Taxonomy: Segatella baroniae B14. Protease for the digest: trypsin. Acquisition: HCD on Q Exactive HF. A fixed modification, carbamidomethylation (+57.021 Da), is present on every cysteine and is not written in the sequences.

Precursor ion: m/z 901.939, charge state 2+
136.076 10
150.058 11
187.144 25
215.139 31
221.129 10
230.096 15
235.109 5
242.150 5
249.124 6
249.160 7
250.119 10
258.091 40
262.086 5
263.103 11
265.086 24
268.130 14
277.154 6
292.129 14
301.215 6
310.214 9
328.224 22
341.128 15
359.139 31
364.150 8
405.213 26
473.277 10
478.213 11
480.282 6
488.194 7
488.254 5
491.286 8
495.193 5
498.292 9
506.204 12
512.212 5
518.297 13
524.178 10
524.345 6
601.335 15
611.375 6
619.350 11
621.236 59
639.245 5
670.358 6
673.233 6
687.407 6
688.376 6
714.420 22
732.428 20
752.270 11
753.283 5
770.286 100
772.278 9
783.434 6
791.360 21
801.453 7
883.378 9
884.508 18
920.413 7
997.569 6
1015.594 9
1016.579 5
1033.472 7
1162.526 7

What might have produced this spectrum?
  TILYQLSTLPCTFDM 99%

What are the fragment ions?
770.286 y6, 621.236 internal PCTFD, 258.091 internal PC, 359.139 internal PCT, 215.139 b2, 405.213 internal LYQ, 187.144 a2, 265.086 y2, 714.420 b6-18, 328.224 b3, 732.428 b6, 341.128 internal PCT-18, 601.335 b5-18, 230.096 internal PC-28, 292.129 internal YQ, 518.297 internal ILYQ, 506.204 internal PCTF, 619.350 b5, 752.270 y6-18, 263.103 internal FD, 150.058 y1, 473.277 b4-18, 136.076 imm Y, 524.178 internal CTFD, 221.129 internal TF-28, 883.378 y7, 1015.594 b9-18, 310.214 b3-18, 364.150 internal TFD, 491.286 b4, 801.453 b7-18, 249.160 internal LY-28, 673.233 y5, 277.154 internal LY, 249.124 internal TF, 242.150 internal QL, 1016.579 b9-17, 495.193 y4-18, 235.109 internal FD-28, 262.086 internal CT

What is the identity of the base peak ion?
The ion y6 accounts for m/z 770.286: the last 6 residues (PCTFDM), charge 1+.

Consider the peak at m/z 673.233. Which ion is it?
That's y5 at m/z 673.233, in other words the last 5 residues (CTFDM), charge 1+.